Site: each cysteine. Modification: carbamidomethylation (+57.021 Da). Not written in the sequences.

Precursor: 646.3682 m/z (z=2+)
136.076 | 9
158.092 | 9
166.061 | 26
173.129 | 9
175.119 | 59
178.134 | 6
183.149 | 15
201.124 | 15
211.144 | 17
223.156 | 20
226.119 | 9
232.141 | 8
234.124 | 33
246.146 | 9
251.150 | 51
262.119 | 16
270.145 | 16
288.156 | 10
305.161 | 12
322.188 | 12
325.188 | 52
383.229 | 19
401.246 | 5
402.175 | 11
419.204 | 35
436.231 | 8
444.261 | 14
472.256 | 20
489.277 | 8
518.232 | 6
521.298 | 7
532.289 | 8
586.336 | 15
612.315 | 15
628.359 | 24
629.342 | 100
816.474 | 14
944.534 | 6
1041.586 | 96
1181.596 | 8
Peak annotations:
m/z 175.119: y1 +R
m/z 816.474: y7
m/z 944.534: y8 +Q
m/z 1041.586: y9 +P
m/z 521.298: y9(2+)
m/z 251.150: b2 +LH
m/z 158.092: y1-NH3
m/z 223.156: a2
Call: LHPQTIIAGWR, 0.90
Modified residues: none | Theoretical neutral mass: 1290.7197 Da | Matched intensity: 32% | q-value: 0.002 | Protein: T-complex protein 1 subunit beta (Q2F6C2) | Residues: 120-130 | Species: Bombyx mori | Observed mass: 1290.722 Da

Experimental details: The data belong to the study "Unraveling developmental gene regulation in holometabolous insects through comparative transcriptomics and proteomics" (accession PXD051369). Taxonomy: Bombyx mori. Recorded for this sample: material: whole animal; time: egg, freshly laid (white); stage: egg. The digestion used trypsin. Mass spectrometer: Orbitrap Exploris 480. Fragmentation method: HCD.